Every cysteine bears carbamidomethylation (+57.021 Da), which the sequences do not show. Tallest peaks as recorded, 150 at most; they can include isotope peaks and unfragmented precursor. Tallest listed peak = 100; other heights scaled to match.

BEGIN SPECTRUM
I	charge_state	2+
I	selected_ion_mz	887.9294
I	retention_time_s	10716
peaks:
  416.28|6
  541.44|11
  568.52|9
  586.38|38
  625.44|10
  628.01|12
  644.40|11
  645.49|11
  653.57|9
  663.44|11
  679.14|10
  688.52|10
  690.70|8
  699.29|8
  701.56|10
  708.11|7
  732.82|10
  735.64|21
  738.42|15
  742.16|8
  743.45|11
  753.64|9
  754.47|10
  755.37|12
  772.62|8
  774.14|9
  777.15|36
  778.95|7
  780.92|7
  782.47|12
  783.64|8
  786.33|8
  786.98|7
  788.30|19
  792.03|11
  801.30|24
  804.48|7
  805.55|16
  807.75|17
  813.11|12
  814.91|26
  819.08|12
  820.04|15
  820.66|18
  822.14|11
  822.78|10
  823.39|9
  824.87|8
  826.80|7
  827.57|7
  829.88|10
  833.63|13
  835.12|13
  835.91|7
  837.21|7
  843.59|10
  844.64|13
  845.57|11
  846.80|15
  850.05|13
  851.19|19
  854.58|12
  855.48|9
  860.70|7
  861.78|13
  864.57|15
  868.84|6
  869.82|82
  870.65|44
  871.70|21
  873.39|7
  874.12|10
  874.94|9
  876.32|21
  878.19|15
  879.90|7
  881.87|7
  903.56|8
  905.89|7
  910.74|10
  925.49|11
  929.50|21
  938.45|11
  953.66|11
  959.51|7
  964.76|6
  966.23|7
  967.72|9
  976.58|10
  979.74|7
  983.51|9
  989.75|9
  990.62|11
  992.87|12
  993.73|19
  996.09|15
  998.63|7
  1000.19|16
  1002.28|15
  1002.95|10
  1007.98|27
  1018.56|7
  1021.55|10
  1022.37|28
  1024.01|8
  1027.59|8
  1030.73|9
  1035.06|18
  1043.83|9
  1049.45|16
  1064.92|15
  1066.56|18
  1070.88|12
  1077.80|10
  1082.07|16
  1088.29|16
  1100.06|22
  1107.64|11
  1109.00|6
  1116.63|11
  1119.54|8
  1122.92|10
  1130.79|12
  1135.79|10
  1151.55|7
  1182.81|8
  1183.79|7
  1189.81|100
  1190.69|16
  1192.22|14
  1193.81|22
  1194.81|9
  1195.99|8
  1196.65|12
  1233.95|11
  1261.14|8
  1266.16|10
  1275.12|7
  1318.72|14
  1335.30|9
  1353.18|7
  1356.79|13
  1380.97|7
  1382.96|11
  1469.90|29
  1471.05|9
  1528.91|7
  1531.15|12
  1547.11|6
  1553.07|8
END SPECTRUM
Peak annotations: 653.57 [y6], 782.47 [y7], 929.50 [y8], 1189.81 [y10], 1318.72 [y11], 586.38 [b5], 993.73 [b8], 1193.81 [b10], 1356.79 [b11], 1469.90 [b12], 568.52 [b5-H2O], 976.58 [b8-NH3], 1190.69 [y10 isotope], 1194.81 [b10 isotope], 1471.05 [b12 isotope]
Best hit: TQNLEPYFEAYISSL
Probability: 0.65
Observed mass: 1773.844 Da

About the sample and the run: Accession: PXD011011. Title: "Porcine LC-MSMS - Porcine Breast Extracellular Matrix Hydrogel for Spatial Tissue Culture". This one is from Sus scrofa domesticus. The sample: material: decellularized breast fatty tissue extracellular matrix. Digest: trypsin. Instrument for these spectra: LTQ Orbitrap Elite. Fragment m/z values are accurate only to about 0.5.